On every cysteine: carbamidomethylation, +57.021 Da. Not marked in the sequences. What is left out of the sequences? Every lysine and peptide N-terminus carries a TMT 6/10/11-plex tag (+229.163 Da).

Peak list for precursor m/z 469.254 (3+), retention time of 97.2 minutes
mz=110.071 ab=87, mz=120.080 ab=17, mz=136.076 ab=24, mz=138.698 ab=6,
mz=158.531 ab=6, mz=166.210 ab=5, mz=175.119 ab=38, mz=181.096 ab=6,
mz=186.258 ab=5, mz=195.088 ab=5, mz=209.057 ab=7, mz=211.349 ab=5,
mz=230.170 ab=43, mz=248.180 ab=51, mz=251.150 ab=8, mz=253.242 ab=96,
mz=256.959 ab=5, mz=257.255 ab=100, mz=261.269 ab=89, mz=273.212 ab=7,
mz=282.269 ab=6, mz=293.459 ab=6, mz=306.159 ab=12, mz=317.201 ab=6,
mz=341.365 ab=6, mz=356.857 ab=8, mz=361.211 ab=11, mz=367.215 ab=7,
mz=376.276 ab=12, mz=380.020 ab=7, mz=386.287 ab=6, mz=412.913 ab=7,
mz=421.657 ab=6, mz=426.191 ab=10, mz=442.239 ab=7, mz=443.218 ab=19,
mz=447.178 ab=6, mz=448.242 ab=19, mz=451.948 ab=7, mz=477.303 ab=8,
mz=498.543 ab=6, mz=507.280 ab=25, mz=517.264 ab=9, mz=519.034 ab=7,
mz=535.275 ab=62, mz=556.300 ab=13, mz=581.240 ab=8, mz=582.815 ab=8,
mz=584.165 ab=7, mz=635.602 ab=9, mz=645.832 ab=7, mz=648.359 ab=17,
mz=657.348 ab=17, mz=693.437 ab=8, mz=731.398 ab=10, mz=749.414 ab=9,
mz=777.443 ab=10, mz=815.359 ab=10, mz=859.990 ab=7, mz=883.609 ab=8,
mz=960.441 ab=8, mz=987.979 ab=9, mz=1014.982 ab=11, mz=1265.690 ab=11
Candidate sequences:
- MSSLTTLHMR (prob. 99%)
Mods: only the fixed ones
Elemental formula: C56[13C]4H105N16[15N]O17S2
Theoretical neutral mass: 1404.7420 Da
Explained intensity: 36%
Cleavages seen: 9 of 9
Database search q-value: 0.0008
Precursor neutral mass: 1404.740 Da
Order not shown by the fragments: none
Ion assignments: 175.12: y1; 306.16: y2; 443.22: y3; 556.30: y4; 657.35: y5; 361.21: b1; 448.24: b2; 535.28: b3; 648.36: b4; 426.19: y3-NH3; 517.26: b3-H2O; 731.40: b5-H2O; 507.28: a3; 110.07: imm H; 230.17: intact tag

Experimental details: The sample analysed here came from Mytilus galloprovincialis. Recorded for this sample: run type: fraction series; material: gills; mixed conditions: control, solvent control (acetone) and TDCPP 10 µg/L at 7 and 28 days; extract: high pH reversed-phase peptide fraction; fraction: fraction 8. The protease used was trypsin. What were the spectra measured on? LTQ Orbitrap Elite.